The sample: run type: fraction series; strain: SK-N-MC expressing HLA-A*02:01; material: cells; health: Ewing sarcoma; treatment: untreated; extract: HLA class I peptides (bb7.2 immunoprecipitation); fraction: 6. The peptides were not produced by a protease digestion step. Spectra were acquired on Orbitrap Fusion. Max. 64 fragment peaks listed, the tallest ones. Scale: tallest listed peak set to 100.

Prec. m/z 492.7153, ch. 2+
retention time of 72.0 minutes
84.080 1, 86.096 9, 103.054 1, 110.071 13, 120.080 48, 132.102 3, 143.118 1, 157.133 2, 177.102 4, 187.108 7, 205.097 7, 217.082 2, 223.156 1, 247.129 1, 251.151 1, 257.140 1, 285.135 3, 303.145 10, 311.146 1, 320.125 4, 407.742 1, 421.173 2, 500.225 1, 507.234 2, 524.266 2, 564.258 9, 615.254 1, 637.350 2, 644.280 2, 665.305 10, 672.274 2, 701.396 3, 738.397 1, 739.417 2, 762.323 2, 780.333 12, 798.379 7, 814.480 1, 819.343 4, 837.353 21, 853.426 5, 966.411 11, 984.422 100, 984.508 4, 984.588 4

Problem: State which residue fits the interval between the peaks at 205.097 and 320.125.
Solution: Between the peaks lies a gap of 115.028, matching aspartate (D), for which the residue mass is 115.027.

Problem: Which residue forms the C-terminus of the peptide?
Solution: It is phenylalanine (F).

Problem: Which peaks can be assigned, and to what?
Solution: 303.145 (y2+ +HF), 507.234 (y4+ +GF), 564.258 (y5+ +G), 665.305 (y6+ +T), 780.333 (y7+ +D), 837.353 (y8+ +G), 205.097 (b2+ +FG), 320.125 (b3+ +D), 421.173 (b4+ +T), 819.343 (b8+), 285.135 (y2-H2O+), 762.323 (y7-H2O+), 177.102 (a2+), 984.422 (prec+), 217.082 (internal DT), 110.071 (H immonium), 120.080 (F immonium)

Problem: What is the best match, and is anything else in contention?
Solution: FGDTGGFHF [0.99]